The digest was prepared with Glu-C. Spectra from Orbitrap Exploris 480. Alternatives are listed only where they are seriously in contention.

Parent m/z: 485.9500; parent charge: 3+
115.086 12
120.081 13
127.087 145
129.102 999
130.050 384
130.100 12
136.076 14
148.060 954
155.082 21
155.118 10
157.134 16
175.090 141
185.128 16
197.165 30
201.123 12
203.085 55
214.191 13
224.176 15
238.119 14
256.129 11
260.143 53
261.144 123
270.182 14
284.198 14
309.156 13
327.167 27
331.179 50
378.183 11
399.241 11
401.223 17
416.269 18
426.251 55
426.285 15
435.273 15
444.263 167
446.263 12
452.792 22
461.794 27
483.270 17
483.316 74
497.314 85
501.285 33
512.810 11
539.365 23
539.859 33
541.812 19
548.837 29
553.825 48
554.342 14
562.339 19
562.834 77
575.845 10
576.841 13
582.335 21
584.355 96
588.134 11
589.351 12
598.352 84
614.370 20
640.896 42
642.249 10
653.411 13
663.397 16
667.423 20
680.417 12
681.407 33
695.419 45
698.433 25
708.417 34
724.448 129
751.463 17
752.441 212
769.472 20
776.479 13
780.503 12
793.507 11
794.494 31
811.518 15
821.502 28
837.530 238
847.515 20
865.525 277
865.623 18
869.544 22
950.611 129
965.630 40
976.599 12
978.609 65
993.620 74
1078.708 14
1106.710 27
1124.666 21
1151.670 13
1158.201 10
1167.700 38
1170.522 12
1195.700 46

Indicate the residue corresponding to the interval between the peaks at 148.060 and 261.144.
The two peaks differ by 113.084; this matches leucine or isoleucine (L/I), residue mass 113.084.

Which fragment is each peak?
y1 +E = 148.06, y2 +L = 261.14, b2 +AM = 203.09, b3 +K = 331.18, b4 +I = 444.26, b5 +G = 501.29, b6 +L = 614.37, b8 +VR = 869.54, b8++ = 435.27, b11 +PGT = 1124.67, b11++ = 562.83, b12 +A = 1195.70, b12++ = 598.35, y1-H2O = 130.05, b4-H2O = 426.25, b5-H2O = 483.27, b11-H2O++ = 553.83, b12-H2O++ = 589.35, a2 = 175.09, a4 = 416.27, a12 = 1167.70, int. PGT-H2O = 238.12, int. PGT = 256.13, int. GLV = 270.18, int. IGL = 284.20, int. PGTA = 327.17, int. GLVR = 426.29

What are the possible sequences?
  AMKIGLVRPGTALE, probability 0.99